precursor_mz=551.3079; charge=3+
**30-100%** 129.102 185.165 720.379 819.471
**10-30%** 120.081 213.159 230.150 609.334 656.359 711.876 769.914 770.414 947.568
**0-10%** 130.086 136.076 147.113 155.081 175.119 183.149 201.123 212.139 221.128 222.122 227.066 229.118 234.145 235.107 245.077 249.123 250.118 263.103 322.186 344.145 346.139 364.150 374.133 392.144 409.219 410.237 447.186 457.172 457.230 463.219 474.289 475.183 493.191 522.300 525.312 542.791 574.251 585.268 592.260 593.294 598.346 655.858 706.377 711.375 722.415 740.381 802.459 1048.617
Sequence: IVEDFTKPLSLSFR
Certainty: secure, 99%
Other possibilities: -
Chemical formula: C77H122N18O22
Calculated mass: 1650.8981 Da
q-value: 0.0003
Measured neutral mass: 1650.902 Da
Peak assignments: 819.471 (y7) | 185.165 (a2) | 720.379 (y12(2+)) | 213.159 (b2) | 770.414 (y13(2+)+i) | 230.150 (internal-TK) | 769.914 (y13(2+)) | 120.081 (F immonium) | 656.359 (y11(2+)+i) | 947.568 (y8) | 711.876 (y12-18(2+)+i) | 609.334 (y5) | 711.375 (y12-18(2+)) | 598.346 (y10(2+)) | 245.077 (internal-ED) | 655.858 (y11(2+)) | 392.144 (internal-EDF) | 474.289 (y8(2+)) | 409.219 (y3) | 493.191 (internal-EDFT) | 1048.617 (y9) | 201.123 (internal-LS) | 175.119 (y1) | 212.139 (internal-TK-18) | 344.145 (internal-VED) | 522.300 (y4) | 229.118 (internal-VE) | 410.237 (y7(2+)) | 364.150 (internal-DFT) | 374.133 (internal-EDF-18) | 249.123 (internal-FT) | 722.415 (y6) | 346.139 (internal-DFT-18) | 263.103 (internal-DF) | 221.128 (internal-FT-28) | 227.066 (internal-ED-18) | 235.107 (internal-SF) | 457.230 (b4) | 322.186 (y2)

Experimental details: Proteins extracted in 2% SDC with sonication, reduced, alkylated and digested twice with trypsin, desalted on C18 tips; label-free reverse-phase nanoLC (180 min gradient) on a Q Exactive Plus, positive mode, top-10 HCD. Experimental condition: organism: Synechococcus; treatment: cyanophage infection. Enzyme: trypsin. Tandem mass spectra were obtained by HCD.